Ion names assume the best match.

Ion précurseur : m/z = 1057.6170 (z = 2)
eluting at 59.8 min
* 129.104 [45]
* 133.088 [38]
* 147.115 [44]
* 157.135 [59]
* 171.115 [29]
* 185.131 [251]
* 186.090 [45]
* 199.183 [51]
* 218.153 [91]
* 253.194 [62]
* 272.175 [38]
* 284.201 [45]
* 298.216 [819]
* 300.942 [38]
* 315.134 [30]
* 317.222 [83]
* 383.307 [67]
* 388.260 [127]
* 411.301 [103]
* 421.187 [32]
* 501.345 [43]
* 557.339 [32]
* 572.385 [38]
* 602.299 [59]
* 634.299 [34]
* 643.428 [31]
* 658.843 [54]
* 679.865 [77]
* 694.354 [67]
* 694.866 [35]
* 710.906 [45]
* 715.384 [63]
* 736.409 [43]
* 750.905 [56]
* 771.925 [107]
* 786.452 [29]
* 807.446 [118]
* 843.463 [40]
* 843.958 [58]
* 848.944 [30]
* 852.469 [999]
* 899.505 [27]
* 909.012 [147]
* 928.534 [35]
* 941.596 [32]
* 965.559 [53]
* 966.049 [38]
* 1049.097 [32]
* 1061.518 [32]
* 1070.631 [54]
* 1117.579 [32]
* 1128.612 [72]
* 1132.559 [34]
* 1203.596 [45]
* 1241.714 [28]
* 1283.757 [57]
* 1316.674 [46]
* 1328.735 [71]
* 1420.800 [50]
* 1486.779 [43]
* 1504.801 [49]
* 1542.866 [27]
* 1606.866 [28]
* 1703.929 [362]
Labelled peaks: {"y1 +K": 147.115, "y2 +A": 218.153, "y3 +V": 317.222, "y4 +A": 388.260, "y5 +I": 501.345, "y6 +A": 572.385, "y7 +A": 643.428, "y10 +NAL": 941.596, "y11 +E": 1070.631, "y13 +NV": 1283.757, "y14 +H": 1420.800, "y14^2": 710.906, "y16 +GE": 1606.866, "y17 +P": 1703.929, "y17^2": 852.469, "y18^2 +I": 909.012, "y19^2 +L": 965.559, "b2 +AI": 185.131, "b3 +L": 298.216, "b4 +I": 411.301, "b13^2": 679.865, "b14^2 +L": 736.409, "b15^2 +A": 771.925, "b16^2 +A": 807.446, "b18^2 +IA": 899.505, "y1-H2O": 129.104, "y17-H2O^2": 843.463, "y17-NH3^2": 843.958, "a2": 157.135, "a4": 383.307, "prec-NH3^2": 1049.097, "AV internal": 171.115, "NA internal": 186.090, "IAV internal": 284.201, "ENA internal": 315.134, "PGEH internal": 421.187, "PGEHNV internal": 634.299}
Top candidate: AILIPGEHNVENALAAIAVAK 99%
Molecular formula: C95H160N26O28; Precursor mass error: +14.1 ppm; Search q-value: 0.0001; Species: Carnobacterium maltaromaticum; Precursor neutral mass: 2113.219 Da

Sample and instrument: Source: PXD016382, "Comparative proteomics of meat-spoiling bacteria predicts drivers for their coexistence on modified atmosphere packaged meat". Experimental condition: material: bacterial cells; medium: meat simulation medium; time: exponential growth phase. Digestion protease: trypsin. The fragmentation method was HCD, and the measurements were made on Q Exactive HF-X.